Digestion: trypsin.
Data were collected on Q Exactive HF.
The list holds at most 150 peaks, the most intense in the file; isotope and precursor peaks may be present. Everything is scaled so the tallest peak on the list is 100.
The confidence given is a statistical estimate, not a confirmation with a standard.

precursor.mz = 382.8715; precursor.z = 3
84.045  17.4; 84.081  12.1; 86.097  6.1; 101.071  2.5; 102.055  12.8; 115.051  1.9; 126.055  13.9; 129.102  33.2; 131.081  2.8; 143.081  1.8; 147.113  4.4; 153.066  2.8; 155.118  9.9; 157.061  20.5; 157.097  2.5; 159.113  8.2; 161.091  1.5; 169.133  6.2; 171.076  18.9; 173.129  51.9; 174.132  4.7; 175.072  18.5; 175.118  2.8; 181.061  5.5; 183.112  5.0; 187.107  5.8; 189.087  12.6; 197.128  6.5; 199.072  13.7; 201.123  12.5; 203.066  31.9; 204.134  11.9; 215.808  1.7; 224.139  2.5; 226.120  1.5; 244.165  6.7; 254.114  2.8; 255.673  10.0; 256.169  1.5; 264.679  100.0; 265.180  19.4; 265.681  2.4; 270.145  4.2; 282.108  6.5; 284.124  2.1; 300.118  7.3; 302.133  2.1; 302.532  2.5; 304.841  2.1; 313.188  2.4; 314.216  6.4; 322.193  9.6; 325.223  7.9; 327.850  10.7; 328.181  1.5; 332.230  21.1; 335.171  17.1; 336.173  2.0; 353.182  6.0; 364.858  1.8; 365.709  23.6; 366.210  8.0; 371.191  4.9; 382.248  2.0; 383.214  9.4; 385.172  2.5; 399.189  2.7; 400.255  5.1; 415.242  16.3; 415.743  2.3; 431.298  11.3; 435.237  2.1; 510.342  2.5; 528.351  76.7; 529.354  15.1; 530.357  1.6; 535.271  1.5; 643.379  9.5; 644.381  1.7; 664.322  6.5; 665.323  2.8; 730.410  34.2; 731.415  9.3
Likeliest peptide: ESTVSDPVKGK
Posterior probability: 0.99
Modifications: none
Molecular formula: C48H83N13O19
Calculated monoisotopic mass: 1145.5928 Da
Precursor error: -0.1 ppm
Bonds covered: 8 of 10
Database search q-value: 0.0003
Fragment annotation: 147.113 (y1+) | 204.134 (y2+) | 332.230 (y3+) | 431.298 (y4+) | 528.351 (y5+) | 264.679 (y5++) | 643.379 (y6+) | 322.193 (y6++) | 730.410 (y7+) | 365.709 (y7++) | 415.242 (y8++) | 129.102 (y1-H2O+) | 187.107 (y2-NH3+) | 314.216 (y3-H2O+) | 256.169 (y5-NH3++) | 313.188 (y6-H2O++) | 199.072 (b2-H2O+) | 300.118 (b3-H2O+) | 399.189 (b4-H2O+) | 102.055 (a1+) | 189.087 (a2+) | 169.133 (internal-PV-CO) | 173.129 (internal-TV-CO) | 175.072 (internal-SD-CO) | 183.112 (internal-TV-H2O) | 197.128 (internal-PV) | 201.123 (internal-TV) | 203.066 (internal-SD) | 284.124 (internal-VSD-H2O) | 302.133 (internal-VSD) | 325.223 (internal-PVK) | 382.248 (internal-PVKG) | 84.045 (imm E-H2O) | 84.081 (imm K-NH3) | 174.132 (internal-TV-CO iso1) | 265.180 (y5++ iso1) | 265.681 (y5++ iso2) | 366.210 (y7++ iso1) | 415.743 (y8++ iso1) | 529.354 (y5+ iso1) | 530.357 (y5+ iso2) | 644.381 (y6+ iso1) | 731.415 (y7+ iso1)